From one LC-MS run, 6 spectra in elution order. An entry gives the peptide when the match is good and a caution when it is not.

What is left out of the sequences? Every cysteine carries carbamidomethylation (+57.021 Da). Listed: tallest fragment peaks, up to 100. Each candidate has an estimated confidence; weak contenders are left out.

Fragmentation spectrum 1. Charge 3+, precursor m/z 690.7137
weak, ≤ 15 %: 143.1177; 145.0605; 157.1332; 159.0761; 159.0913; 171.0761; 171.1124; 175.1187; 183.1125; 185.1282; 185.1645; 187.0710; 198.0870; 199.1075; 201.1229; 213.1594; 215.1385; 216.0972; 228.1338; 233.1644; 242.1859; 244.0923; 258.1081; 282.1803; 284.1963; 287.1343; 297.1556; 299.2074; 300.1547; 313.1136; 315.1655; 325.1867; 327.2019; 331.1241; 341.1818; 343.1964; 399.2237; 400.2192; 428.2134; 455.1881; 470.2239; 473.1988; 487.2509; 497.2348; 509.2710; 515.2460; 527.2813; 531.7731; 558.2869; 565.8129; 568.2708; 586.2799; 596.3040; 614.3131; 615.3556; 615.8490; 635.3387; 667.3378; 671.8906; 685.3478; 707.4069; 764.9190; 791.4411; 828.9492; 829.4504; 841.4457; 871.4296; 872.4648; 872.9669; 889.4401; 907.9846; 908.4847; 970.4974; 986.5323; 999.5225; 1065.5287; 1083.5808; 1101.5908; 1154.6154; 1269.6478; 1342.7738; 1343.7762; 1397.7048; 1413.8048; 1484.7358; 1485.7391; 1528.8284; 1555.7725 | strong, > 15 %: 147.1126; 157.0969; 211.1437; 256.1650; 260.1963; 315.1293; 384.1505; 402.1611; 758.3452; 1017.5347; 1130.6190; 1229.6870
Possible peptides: no confident match

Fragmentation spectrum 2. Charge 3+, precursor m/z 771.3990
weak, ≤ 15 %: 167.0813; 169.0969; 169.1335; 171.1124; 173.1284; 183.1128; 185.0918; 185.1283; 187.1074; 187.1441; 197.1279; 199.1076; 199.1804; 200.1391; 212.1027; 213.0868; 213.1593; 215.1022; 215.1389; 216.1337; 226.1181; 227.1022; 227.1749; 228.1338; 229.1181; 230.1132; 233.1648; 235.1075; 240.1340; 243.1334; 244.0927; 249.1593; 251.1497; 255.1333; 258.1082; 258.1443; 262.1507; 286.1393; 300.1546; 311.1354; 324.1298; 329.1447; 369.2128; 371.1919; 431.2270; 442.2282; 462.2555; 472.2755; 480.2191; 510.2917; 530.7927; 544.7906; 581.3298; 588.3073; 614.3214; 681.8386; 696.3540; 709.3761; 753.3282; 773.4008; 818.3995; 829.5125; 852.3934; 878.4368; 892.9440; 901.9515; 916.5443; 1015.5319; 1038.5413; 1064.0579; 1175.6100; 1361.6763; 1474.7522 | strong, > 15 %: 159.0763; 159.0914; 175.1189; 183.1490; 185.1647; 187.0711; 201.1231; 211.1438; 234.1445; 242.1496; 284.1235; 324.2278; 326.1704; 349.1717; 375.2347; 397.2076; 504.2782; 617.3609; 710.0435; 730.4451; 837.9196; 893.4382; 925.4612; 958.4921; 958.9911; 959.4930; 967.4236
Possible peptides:
1. DSWVHGAVDPSSGTSVLLEISR, probable
Modified residues: none; Theoretical neutral mass: 2311.1444 Da
Assignments: 159.0914 = imm. W, 175.1189 = y1, 262.1507 = y2, 375.2347 = y3, 504.2782 = y4, 581.3298 = y11++, 617.3609 = y5, 730.4451 = y6, 753.3282 = b7, 829.5125 = y7, 852.3934 = b8, 916.5443 = y8, 967.4236 = b9

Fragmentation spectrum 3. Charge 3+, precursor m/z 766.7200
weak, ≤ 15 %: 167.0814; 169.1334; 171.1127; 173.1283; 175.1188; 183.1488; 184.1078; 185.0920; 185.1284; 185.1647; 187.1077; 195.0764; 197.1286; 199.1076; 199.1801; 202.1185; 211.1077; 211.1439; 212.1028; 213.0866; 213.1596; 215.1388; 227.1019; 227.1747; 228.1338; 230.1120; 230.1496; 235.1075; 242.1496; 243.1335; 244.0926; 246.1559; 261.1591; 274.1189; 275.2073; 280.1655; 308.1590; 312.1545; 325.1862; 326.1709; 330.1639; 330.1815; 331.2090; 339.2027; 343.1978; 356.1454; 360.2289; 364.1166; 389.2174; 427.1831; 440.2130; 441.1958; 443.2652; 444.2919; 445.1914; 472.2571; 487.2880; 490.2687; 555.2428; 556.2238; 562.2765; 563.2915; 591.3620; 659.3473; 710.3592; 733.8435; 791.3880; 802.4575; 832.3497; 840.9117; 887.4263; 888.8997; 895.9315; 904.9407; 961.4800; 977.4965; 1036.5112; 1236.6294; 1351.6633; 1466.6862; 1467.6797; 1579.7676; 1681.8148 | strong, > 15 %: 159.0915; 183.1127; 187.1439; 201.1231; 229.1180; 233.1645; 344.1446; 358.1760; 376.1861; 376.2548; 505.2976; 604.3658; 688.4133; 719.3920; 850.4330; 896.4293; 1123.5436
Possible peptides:
1. EVFIQTLDDLSWMDVETKK with an M+1 precursor, confident
Modified residues: none; Theoretical neutral mass: 2296.1297 Da
Assignments: 159.0915 = imm. W, 187.1439 = internal-TL-CO, 197.1286 = internal-TL-H2O, 201.1231 = a2, 202.1185 = internal-QT-CO, 211.1077 = b2-H2O, 212.1028 = internal-QT-H2O, 215.1388 = internal-TL, 229.1180 = b2, 230.1120 = internal-QT, 230.1496 = internal-TK, 233.1645 = internal-FI-CO, 242.1496 = internal-IQ, 261.1591 = internal-FI, 274.1189 = internal-SW, 275.2073 = y2, 312.1545 = internal-TLD-H2O, 325.1862 = internal-IQT-H2O, 330.1639 = internal-TLD, 343.1978 = internal-IQT, 344.1446 = internal-LDD, 358.1760 = b3-H2O, 360.2289 = internal-VFI, 376.1861 = b3, 376.2548 = y3, 389.2174 = internal-FIQ, 445.1914 = internal-TLDD, 487.2880 = y4-H2O, 490.2687 = internal-FIQT, 505.2976 = y4, 562.2765 = y9++, 604.3658 = y5, 719.3920 = y6, 733.8435 = y12++, 840.9117 = y14++, 850.4330 = y7, 895.9315 = y15-H2O++, 896.4293 = y15-NH3++, 904.9407 = y15++, 961.4800 = y16++, 1036.5112 = y8, 1123.5436 = y9, 1236.6294 = y10, 1351.6633 = y11, 1466.6862 = y12, 1467.6797 = y12 isotope, 1579.7676 = y13

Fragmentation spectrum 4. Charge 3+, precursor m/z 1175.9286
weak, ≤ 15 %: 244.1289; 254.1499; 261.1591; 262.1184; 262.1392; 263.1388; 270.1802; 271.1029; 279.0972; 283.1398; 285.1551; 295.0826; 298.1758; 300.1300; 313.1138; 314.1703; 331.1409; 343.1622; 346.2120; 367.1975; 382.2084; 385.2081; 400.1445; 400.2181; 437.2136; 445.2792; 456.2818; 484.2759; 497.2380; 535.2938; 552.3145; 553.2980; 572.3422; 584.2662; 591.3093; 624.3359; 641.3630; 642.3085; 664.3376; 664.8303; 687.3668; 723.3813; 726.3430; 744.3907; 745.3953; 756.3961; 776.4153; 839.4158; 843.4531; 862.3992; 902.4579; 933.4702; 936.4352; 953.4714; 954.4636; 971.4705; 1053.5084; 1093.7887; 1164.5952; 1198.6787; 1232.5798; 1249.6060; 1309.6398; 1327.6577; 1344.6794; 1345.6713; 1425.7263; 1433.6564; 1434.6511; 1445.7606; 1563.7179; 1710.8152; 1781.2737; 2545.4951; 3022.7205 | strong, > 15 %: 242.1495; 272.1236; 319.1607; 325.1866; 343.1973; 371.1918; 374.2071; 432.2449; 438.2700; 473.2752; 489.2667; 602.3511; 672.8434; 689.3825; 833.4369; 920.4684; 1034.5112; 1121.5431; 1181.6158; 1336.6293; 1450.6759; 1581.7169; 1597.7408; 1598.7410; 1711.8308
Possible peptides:
1. GIATINANSEPLYVVDGVIFNSQSNSGSSLGLGDK with an M+2 precursor, confident
Modified residues: none; Theoretical neutral mass: 3522.7478 Da
Assignments: 242.1495 = b3, 244.1289 = y2-H2O, 261.1591 = internal-IF, 262.1184 = internal-FN, 262.1392 = y2, 263.1388 = internal-YV, 270.1802 = internal-GVI, 272.1236 = internal-VDG, 300.1300 = internal-NAN, 314.1703 = internal-VVD, 319.1607 = y3, 325.1866 = b4-H2O, 343.1622 = internal-GLGD, 343.1973 = b4, 371.1918 = internal-VVDG, 374.2071 = internal-PLY, 385.2081 = internal-DGVI, 400.2181 = internal-ATIN, 432.2449 = y4, 438.2700 = b5-H2O, 456.2818 = b5, 473.2752 = internal-PLYV, 489.2667 = y5, 552.3145 = b6-H2O, 553.2980 = b6-NH3, 572.3422 = internal-PLYVV, 602.3511 = y6, 624.3359 = b7-NH3, 641.3630 = b7, 687.3668 = internal-PLYVVD, 689.3825 = y7, 776.4153 = y8, 833.4369 = y9, 902.4579 = y10-H2O, 920.4684 = y10, 953.4714 = b10-H2O, 971.4705 = b10, 1034.5112 = y11, 1121.5431 = y12, 1164.5952 = b12-NH3, 1181.6158 = b12, 1232.5798 = y13-NH3, 1249.6060 = y13, 1327.6577 = b13-NH3, 1336.6293 = y14, 1344.6794 = b13, 1345.6713 = b13 isotope, 1425.7263 = b14-H2O, 1433.6564 = y15-NH3, 1434.6511 = y15-NH3 isotope, 1450.6759 = y15, 1597.7408 = y16, 1598.7410 = y16 isotope, 1710.8152 = y17, 1711.8308 = y17 isotope

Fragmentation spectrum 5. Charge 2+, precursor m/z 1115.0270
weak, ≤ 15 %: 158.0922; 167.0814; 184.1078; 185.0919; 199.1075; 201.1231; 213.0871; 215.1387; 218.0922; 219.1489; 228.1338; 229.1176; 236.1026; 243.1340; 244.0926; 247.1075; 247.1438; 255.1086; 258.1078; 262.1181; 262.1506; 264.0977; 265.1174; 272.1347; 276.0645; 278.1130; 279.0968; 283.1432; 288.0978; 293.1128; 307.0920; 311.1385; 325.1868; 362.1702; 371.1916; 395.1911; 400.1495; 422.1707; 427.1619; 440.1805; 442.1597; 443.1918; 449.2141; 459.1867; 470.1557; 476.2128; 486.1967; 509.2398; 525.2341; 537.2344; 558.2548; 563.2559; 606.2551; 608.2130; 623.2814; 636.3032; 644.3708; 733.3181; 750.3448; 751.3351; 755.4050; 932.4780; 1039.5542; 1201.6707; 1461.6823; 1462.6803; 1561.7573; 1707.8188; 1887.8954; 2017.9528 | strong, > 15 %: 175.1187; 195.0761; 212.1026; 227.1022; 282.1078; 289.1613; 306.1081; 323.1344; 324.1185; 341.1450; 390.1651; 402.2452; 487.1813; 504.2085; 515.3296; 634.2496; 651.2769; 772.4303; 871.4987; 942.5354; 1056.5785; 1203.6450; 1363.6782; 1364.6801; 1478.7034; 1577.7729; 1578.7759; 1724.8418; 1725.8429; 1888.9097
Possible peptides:
1. NPEYFVDCFNAVQELINR with an M+1 precursor, confident
Modified residues: only the fixed ones; Theoretical neutral mass: 2227.0368 Da
Assignments: 158.0922 = y1-NH3, 175.1187 = y1, 184.1078 = a2, 195.0761 = b2-NH3, 199.1075 = internal-PE-CO, 212.1026 = b2, 215.1387 = internal-EL-CO, 219.1489 = internal-FV-CO, 227.1022 = internal-PE, 228.1338 = internal-VQ, 243.1340 = internal-EL, 247.1438 = internal-FV, 258.1078 = internal-QE, 262.1181 = internal-FN, 265.1174 = internal-EY-CO, 272.1347 = y2-NH3, 276.0645 = internal-DC, 283.1432 = internal-YF-CO, 289.1613 = y2, 293.1128 = internal-EY, 311.1385 = internal-YF, 323.1344 = b3-H2O, 324.1185 = b3-NH3, 341.1450 = b3, 362.1702 = internal-FVD, 371.1916 = internal-QEL, 390.1651 = internal-PEY, 402.2452 = y3, 422.1707 = internal-EYF-H2O, 440.1805 = internal-EYF, 476.2128 = a4, 486.1967 = b4-H2O, 487.1813 = b4-NH3, 504.2085 = b4, 515.3296 = y4, 525.2341 = internal-YFVD, 537.2344 = internal-PEYF, 623.2814 = a5, 634.2496 = b5-NH3, 636.3032 = internal-PEYFV, 644.3708 = y5, 651.2769 = b5, 733.3181 = b6-NH3, 750.3448 = b6, 755.4050 = y6-NH3, 772.4303 = y6, 871.4987 = y7, 942.5354 = y8, 1039.5542 = y9-NH3, 1056.5785 = y9, 1203.6450 = y10, 1363.6782 = y11, 1364.6801 = y11 isotope, 1461.6823 = y12-NH3, 1462.6803 = y12-NH3 isotope, 1478.7034 = y12, 1577.7729 = y13, 1578.7759 = y13 isotope, 1707.8188 = y14-NH3, 1724.8418 = y14, 1725.8429 = y14 isotope, 1887.8954 = y15, 1888.9097 = y15 isotope

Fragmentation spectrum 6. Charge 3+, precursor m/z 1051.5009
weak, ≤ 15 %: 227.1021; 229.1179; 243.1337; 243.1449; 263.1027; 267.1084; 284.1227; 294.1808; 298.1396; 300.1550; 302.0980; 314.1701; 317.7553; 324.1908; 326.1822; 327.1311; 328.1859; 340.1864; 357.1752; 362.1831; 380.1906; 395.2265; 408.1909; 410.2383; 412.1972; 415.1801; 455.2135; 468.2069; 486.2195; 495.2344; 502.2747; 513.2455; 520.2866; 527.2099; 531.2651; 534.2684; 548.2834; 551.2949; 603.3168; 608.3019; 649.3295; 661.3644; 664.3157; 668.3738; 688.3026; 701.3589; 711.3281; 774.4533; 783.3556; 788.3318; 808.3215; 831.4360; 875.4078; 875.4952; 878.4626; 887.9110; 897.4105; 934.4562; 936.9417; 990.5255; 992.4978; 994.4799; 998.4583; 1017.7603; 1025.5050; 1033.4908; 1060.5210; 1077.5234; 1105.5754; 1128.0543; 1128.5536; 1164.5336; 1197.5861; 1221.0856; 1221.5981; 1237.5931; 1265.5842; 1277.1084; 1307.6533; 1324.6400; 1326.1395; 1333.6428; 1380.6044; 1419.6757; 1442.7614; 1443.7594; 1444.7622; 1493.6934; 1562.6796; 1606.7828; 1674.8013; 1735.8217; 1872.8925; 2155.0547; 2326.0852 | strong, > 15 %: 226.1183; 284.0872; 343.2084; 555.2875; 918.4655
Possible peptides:
1. ALEGDPQWTPAIHELLDTMDSYIPDPAR with an M+1 precursor, confident
Modified residues: none; Theoretical neutral mass: 3150.4968 Da
Assignments: 226.1183 = internal-PQ, 229.1179 = internal-LD, 243.1337 = internal-LE, 267.1084 = internal-HE, 284.0872 = internal-EGD-H2O, 284.1227 = internal-DPA, 300.1550 = internal-LEG, 302.0980 = internal-EGD, 314.1701 = b3, 326.1822 = y3-NH3, 343.2084 = y3, 362.1831 = internal-IHE-H2O, 380.1906 = internal-IHE, 412.1972 = internal-PQW, 415.1801 = internal-LEGD, 468.2069 = b5-H2O, 486.2195 = b5, 513.2455 = internal-PQWT, 548.2834 = internal-PAIHE, 555.2875 = y5, 661.3644 = internal-PAIHEL, 668.3738 = y6, 711.3281 = b7, 831.4360 = y7, 897.4105 = b8, 918.4655 = y8, 936.9417 = y16++, 994.4799 = b18++, 998.4583 = b9, 1033.4908 = y9, 1077.5234 = y19++, 1128.0543 = y20++, 1128.5536 = y20++ isotope, 1164.5336 = y10, 1221.0856 = y21++, 1265.5842 = y11, 1324.6400 = y23-H2O++, 1333.6428 = y23++, 1380.6044 = y12, 1419.6757 = y25++, 1493.6934 = y13, 1606.7828 = y14, 1735.8217 = y15, 1872.8925 = y16

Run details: The digestion used trypsin. Data were collected with HCD fragmentation on Q Exactive.